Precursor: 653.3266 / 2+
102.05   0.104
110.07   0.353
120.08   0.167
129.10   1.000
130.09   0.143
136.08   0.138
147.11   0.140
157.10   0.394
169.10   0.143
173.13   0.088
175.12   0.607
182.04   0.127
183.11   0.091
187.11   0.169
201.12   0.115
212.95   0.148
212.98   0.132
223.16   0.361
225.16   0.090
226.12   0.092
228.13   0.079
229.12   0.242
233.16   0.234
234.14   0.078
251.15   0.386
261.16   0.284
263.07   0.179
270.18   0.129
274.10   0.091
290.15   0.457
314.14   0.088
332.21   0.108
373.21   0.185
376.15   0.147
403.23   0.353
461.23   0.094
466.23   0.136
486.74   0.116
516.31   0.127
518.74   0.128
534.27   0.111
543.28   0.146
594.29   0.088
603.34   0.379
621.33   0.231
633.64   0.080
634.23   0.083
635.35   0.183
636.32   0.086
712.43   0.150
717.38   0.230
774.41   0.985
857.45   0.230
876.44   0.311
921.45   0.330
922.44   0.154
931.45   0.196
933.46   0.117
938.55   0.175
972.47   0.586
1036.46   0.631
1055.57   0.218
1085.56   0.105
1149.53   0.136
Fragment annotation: {"y1 +R": 175.12, "y2 +D": 290.15, "y3 +I": 403.23, "y4 +L": 516.31, "y5 +S": 603.34, "y6 +N": 717.38, "y7 +G": 774.41, "y8 +M(+15.99)": 921.45, "y8^2": 461.23, "y9 +D": 1036.46, "y9^2": 518.74, "b2 +GV": 157.10, "b3 +I": 270.18, "y8-CH4SO": 857.45, "y9-CH4SO": 972.47, "y9-CH4SO^2": 486.74, "y10-CH4SO": 1085.56, "a2": 129.10, "p-CH4SO^2": 621.33, "int. SL-CO": 173.13, "int. SL-H2O": 183.11, "int. SL": 201.12, "int. ID": 229.12, "int. DM(+15.99)": 263.07, "int. IDM(+15.99)": 376.15}
Top candidate: GVIDM(+15.99)GNSLIDR
Assignment confidence: 0.99
Alternative assignments: -
Elemental formula: C53H92N16O20S
Calculated monoisotopic mass: 1304.6395 Da
Error: -0.6 ppm
Matched intensity: 56%
Bond coverage: 10 of 11
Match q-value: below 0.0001
Protein's organism: Bos taurus
Order not shown by the fragments: G1-V2

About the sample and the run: Sampled organism(s): Bos taurus. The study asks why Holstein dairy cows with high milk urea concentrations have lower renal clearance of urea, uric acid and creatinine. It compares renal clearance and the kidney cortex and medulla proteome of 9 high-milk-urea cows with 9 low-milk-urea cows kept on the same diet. Sample details: strain: German Holstein; material: kidney cortex and medulla; medium: total mixed ration, 15% crude protein. Digestion protease: trypsin. Note that the instrument was Q Exactive HF.